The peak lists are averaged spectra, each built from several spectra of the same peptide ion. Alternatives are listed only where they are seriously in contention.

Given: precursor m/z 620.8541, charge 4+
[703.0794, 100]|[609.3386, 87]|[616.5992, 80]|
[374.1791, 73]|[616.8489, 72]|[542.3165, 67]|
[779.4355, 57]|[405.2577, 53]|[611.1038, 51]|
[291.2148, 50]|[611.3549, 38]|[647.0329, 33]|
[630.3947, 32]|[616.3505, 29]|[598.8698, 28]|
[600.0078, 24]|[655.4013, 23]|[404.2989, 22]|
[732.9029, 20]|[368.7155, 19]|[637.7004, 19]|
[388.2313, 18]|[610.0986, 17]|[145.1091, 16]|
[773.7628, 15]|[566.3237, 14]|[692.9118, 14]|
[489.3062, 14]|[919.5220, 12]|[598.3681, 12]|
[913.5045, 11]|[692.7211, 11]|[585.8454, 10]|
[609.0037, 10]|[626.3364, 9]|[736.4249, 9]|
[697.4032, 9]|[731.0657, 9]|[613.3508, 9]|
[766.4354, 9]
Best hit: [iTRAQ4plex]-NDIRPLNETLK[iTRAQ4plex]NEIHNK[iTRAQ4plex]
Estimated confidence: 99%
Mods: an iTRAQ 4-plex tag on the N-terminus, an iTRAQ 4-plex tag on K11 and an iTRAQ 4-plex tag on K17; Elemental formula: C99[13C]9H182N31[15N]3O32; Matched intensity: 66%; Bonds covered: 9 of 16
Peak labels: tag ion 145.1091, y1 291.2148, b2 374.1791, y2-NH3 388.2313, y2 405.2577, y3 542.3165, b12³⁺ 566.3237, y7²⁺ 585.8454, b13³⁺ 609.3386, y13³⁺ 613.3508, precursor-H2O⁴⁺ 616.3505, precursor-NH3⁴⁺ 616.5992, precursor-NH3⁴⁺ iso1 616.8489, b4-NH3 626.3364, b14³⁺ 647.0329, y4 655.4013, b15³⁺ 692.7211, y9²⁺ 692.9118, y15³⁺ 703.0794, y5-H2O 766.4354, b13²⁺ 913.5045, y13²⁺ 919.5220

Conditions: Biological source: Plasmodium falciparum. The peptide ions were fragmented by HCD.